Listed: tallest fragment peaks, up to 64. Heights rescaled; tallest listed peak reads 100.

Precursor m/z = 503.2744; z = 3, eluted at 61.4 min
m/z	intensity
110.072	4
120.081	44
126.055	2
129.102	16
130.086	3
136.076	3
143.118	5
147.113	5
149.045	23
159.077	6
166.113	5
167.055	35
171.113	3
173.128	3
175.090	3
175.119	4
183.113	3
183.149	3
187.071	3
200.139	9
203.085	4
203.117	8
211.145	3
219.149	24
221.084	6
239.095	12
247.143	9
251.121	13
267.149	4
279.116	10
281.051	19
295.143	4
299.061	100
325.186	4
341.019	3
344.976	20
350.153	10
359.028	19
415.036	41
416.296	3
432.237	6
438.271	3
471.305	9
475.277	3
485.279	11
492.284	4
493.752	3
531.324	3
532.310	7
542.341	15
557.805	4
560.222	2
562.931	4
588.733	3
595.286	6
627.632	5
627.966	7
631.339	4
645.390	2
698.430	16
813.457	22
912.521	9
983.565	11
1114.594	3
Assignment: VFFMAVDGVAPRAK
Estimated confidence: very strong, 99%
Not ruled out: none
PTMs: none
Precursor error: -0.2 ppm
Intensity explained: 33%
Backbone bonds with an ion: 9 of 13
Protein match: 5'-3' exoribonuclease 1 (Xrn1, P97789)
Location: 80-93
Organism: Mus musculus
Neutral mass: 1506.801 Da
Annotation:
110.072	4	?
120.081	44	F immonium
126.055	2	?
129.102	16	y1-H2O
130.086	3	y1-NH3
136.076	3	?
143.118	5	?
147.113	5	y1
149.045	23	?
159.077	6	?
166.113	5	?
167.055	35	?
171.113	3	?
173.128	3	?
175.090	3	?
175.119	4	?
183.113	3	?
183.149	3	?
187.071	3	?
200.139	9	y2-H2O
203.085	4	?
203.117	8	?
211.145	3	?
219.149	24	a2
221.084	6	?
239.095	12	?
247.143	9	b2
251.121	13	?
267.149	4	?
279.116	10	?
281.051	19	?
295.143	4	?
299.061	100	?
325.186	4	GVAP internal
341.019	3	?
344.976	20	?
350.153	10	FMA internal
359.028	19	?
415.036	41	?
416.296	3	?
432.237	6	?
438.271	3	?
471.305	9	y4
475.277	3	?
485.279	11	?
492.284	4	y10²⁺
493.752	3	?
531.324	3	?
532.310	7	?
542.341	15	y5
557.805	4	y11²⁺
560.222	2	?
562.931	4	?
588.733	3	?
595.286	6	?
627.632	5	?
627.966	7	?
631.339	4	y12²⁺
645.390	2	?
698.430	16	y7
813.457	22	y8
912.521	9	y9
983.565	11	y10
1114.594	3	y11

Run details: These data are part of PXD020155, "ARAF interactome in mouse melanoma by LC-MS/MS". Organism: Mus musculus. NP40 lysis; anti-ARAF immunoprecipitation with protein-A magnetic beads; on-bead trypsin/LysC digestion; C18 StageTip desalting; nanoLC on a 50 cm C18 column; Q Exactive HF-X, data-dependent top-20 HCD, label-free. Conditions of this sample: strain: NRAS-mutated mouse melanoma cells; material: cultured melanoma cells; medium: HAM F-12 with 10% fetal bovine serum; extract: anti-ARAF immunoprecipitation, on-bead tryptic digest. Enzymatic digestion was performed using trypsin. The instrument was Q Exactive HF-X, and the fragmentation method was HCD.